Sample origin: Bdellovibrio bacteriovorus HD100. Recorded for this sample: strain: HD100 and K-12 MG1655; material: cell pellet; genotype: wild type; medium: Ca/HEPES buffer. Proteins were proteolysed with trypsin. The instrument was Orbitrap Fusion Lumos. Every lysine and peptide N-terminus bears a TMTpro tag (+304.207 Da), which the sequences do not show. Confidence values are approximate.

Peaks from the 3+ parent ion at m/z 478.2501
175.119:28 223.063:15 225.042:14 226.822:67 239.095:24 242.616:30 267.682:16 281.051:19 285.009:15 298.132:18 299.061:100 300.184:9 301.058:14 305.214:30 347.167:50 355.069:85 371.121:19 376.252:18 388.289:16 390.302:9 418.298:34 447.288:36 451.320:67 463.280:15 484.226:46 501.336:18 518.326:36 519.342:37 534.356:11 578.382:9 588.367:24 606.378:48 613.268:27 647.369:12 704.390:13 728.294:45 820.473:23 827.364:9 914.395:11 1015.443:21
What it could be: {"LTSVDEHGDR": "very strong, 99%"}
Chemical formula: C53[13C]7H98N16[15N]2O22; Mass error: +0.4 ppm; Backbone bonds with an ion: 8 of 9; From protein: Iron-sulfur cluster-binding protein (Bd2614, Q6MK02); Residues: 9-18; Species: Bdellovibrio bacteriovorus; Order not fixed by the main ion series: G8-D9
Identified fragments:
175.119 28 y(1)
223.063 15 n/a
225.042 14 n/a
226.822 67 n/a
239.095 24 n/a
242.616 30 y(4)²⁺
267.682 16 n/a
281.051 19 n/a
285.009 15 n/a
298.132 18 y(5)-H2O²⁺
299.061 100 n/a
300.184 9 n/a
301.058 14 n/a
305.214 30 intact tag
347.167 50 y(3)
355.069 85 n/a
371.121 19 n/a
376.252 18 n/a
388.289 16 n/a
390.302 9 a(1)
418.298 34 b(1)
447.288 36 n/a
451.320 67 n/a
463.280 15 n/a
484.226 46 y(4)
501.336 18 b(2)-H2O
518.326 36 n/a
519.342 37 b(2)
534.356 11 n/a
578.382 9 a(3)
588.367 24 b(3)-H2O
606.378 48 b(3)
613.268 27 y(5)
647.369 12 n/a
704.390 13 n/a
728.294 45 y(6)
820.473 23 b(5)
827.364 9 y(7)
914.395 11 y(8)
1015.443 21 y(9)